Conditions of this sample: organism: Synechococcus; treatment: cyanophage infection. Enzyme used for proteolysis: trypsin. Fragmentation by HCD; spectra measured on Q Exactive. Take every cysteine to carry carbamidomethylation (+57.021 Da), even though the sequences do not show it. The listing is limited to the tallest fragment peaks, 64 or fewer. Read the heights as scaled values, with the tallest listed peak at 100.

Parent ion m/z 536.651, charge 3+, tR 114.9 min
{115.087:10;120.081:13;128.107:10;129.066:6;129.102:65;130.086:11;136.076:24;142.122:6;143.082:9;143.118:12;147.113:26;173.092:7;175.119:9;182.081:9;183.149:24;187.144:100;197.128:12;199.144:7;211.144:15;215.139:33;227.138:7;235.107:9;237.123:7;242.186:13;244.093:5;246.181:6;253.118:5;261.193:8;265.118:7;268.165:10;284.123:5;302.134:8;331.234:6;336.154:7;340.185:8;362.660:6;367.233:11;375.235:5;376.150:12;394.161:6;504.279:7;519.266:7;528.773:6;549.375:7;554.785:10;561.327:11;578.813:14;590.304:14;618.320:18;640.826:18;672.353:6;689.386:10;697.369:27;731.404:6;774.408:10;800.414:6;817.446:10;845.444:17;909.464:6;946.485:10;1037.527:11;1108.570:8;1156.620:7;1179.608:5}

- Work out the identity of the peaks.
  y1 = 147.11, y3 = 331.23, y5 = 561.33, y6 = 689.39, y7 = 817.45, y8 = 946.49, y10 = 1156.62, y10^2 = 578.81, b2 = 242.19, b5 = 549.38, y1-18 = 129.10, y1-17 = 130.09, y6-17 = 672.35, y7-17 = 800.41

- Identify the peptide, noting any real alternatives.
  {"LKPLPIEQQTEAIK": "confident, 99%"}